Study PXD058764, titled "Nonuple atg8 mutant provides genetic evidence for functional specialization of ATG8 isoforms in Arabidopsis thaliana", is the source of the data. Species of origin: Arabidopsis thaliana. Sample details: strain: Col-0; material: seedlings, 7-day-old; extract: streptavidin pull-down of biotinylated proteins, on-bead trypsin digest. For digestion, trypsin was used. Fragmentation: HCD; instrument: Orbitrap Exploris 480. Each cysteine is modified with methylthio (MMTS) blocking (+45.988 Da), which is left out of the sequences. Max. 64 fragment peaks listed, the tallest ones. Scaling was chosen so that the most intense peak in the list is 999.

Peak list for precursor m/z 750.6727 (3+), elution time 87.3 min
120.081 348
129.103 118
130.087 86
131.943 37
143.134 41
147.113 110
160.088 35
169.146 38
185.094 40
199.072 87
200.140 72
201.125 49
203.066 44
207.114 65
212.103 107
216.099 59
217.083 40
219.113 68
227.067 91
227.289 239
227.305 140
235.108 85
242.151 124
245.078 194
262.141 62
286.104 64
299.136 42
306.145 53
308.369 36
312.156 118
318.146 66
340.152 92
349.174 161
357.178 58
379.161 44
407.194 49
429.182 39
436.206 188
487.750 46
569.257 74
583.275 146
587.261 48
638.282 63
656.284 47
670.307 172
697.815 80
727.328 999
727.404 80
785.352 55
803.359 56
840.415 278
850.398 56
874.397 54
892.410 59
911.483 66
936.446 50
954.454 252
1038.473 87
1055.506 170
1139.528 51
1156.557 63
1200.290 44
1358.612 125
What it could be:
#1 EDIQTSFASDTTNLGSFSSDK: almost certain, 99%
Theoretical neutral mass: 2248.9972 Da | Precursor mass error: -0.4 ppm | Bonds covered: 13 of 20 | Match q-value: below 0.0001
Ions assigned: 120.081 is immonium F; 129.103 is y1-H2O; 130.087 is y1-NH3; 147.113 is y1; 203.066 is internal SD; 207.114 is internal SF-CO; 216.099 is internal TN; 217.083 is a2; 219.113 is internal FA; 227.067 is b2-H2O; 235.108 is internal SF; 242.151 is internal IQ; 245.078 is b2; 262.141 is y2; 306.145 is internal SFA; 340.152 is b3-H2O; 349.174 is y3; 357.178 is internal DIQ; 379.161 is internal GSFS; 407.194 is internal TSFA; 436.206 is y4; 569.257 is b5-H2O; 583.275 is y5; 670.307 is y6; 727.328 is y7; 803.359 is b7-H2O; 840.415 is y8; 874.397 is b8-H2O; 892.410 is b8; 936.446 is y9-H2O; 954.454 is y9; 1038.473 is y10-NH3; 1055.506 is y10; 1139.528 is y11-NH3; 1156.557 is y11; 1358.612 is y13